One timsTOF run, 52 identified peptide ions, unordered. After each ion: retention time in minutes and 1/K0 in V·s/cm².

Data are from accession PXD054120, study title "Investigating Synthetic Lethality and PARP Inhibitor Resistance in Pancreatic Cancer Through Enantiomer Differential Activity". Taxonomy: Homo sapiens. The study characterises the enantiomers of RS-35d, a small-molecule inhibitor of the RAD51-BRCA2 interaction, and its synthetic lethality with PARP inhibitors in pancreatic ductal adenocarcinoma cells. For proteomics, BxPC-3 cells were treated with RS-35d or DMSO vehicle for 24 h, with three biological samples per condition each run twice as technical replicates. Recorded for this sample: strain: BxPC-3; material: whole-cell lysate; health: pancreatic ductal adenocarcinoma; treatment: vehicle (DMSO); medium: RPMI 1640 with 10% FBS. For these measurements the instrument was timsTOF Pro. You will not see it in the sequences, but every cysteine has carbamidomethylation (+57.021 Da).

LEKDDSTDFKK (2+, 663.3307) RT 11.5 min; 1/K0 = 0.918
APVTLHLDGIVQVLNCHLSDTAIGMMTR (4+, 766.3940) RT 54.1 min; 1/K0 = 0.970
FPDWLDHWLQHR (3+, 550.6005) RT 45.8 min; 1/K0 = 0.773
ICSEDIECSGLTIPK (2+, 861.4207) RT 33.8 min; 1/K0 = 1.055
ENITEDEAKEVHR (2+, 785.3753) RT 15.7 min; 1/K0 = 1.013
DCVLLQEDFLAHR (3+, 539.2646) RT 39.1 min; 1/K0 = 0.782
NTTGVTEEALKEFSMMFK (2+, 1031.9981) RT 51.3 min; 1/K0 = 1.258
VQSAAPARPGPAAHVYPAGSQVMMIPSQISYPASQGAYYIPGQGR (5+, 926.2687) RT 41.4 min; 1/K0 = 1.117
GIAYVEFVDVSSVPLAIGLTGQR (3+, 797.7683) RT 57.4 min; 1/K0 = 1.063
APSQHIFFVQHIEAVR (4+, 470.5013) RT 30.3 min; 1/K0 = 0.800
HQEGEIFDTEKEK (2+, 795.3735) RT 15.5 min; 1/K0 = 1.041
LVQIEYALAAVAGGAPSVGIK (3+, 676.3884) RT 52.3 min; 1/K0 = 0.962
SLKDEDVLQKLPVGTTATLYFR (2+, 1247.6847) RT 42.4 min; 1/K0 = 1.298
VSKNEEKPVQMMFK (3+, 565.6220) RT 20.8 min; 1/K0 = 0.826
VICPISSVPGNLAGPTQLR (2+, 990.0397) RT 39.3 min; 1/K0 = 1.144
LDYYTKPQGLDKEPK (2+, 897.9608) RT 20.8 min; 1/K0 = 1.101
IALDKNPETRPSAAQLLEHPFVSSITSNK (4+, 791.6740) RT 35.9 min; 1/K0 = 0.998
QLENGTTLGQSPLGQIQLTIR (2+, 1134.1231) RT 45.5 min; 1/K0 = 1.204
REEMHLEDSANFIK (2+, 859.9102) RT 26.3 min; 1/K0 = 1.042
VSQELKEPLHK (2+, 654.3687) RT 14.2 min; 1/K0 = 0.940
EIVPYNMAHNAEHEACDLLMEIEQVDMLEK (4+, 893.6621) RT 58.0 min; 1/K0 = 1.026
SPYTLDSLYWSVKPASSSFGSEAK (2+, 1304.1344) RT 42.2 min; 1/K0 = 1.350
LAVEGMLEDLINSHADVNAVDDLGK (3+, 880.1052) RT 54.2 min; 1/K0 = 0.923
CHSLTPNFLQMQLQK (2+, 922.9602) RT 36.5 min; 1/K0 = 1.097
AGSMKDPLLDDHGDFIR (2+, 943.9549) RT 32.1 min; 1/K0 = 1.086
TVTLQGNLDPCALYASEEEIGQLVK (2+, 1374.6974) RT 52.9 min; 1/K0 = 1.337
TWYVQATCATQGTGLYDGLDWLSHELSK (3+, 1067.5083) RT 55.0 min; 1/K0 = 1.084
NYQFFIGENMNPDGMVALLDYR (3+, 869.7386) RT 58.0 min; 1/K0 = 1.051
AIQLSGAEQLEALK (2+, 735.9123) RT 36.6 min; 1/K0 = 1.034
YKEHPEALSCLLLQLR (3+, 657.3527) RT 39.9 min; 1/K0 = 0.853
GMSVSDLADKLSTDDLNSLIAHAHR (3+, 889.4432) RT 43.8 min; 1/K0 = 1.049
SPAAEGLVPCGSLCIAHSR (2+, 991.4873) RT 31.3 min; 1/K0 = 1.249
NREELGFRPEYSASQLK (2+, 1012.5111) RT 25.4 min; 1/K0 = 1.122
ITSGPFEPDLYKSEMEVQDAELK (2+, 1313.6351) RT 40.5 min; 1/K0 = 1.270
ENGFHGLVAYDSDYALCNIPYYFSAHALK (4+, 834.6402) RT 49.5 min; 1/K0 = 0.975
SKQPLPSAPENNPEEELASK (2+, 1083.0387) RT 25.4 min; 1/K0 = 1.166
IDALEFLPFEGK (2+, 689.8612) RT 51.0 min; 1/K0 = 0.935
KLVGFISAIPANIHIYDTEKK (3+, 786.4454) RT 38.0 min; 1/K0 = 1.005
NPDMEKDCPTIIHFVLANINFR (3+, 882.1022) RT 51.3 min; 1/K0 = 0.974
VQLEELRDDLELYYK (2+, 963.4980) RT 42.9 min; 1/K0 = 1.154
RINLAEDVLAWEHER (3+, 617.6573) RT 37.6 min; 1/K0 = 0.895
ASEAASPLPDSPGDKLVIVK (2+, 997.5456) RT 32.9 min; 1/K0 = 1.197
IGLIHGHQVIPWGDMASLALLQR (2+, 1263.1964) RT 47.9 min; 1/K0 = 1.315
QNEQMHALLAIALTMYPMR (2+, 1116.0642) RT 55.1 min; 1/K0 = 1.228
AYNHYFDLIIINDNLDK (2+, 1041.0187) RT 45.5 min; 1/K0 = 1.184
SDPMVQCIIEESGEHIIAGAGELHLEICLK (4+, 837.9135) RT 56.0 min; 1/K0 = 1.012
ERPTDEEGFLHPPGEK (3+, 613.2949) RT 23.8 min; 1/K0 = 0.864
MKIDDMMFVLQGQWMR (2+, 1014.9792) RT 52.2 min; 1/K0 = 1.155
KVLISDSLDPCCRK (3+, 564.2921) RT 22.3 min; 1/K0 = 0.800
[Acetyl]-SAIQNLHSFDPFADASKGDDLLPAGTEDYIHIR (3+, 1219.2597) RT 50.3 min; 1/K0 = 1.110
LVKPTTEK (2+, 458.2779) RT 9.1 min; 1/K0 = 0.834
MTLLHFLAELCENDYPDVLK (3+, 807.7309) RT 58.0 min; 1/K0 = 0.944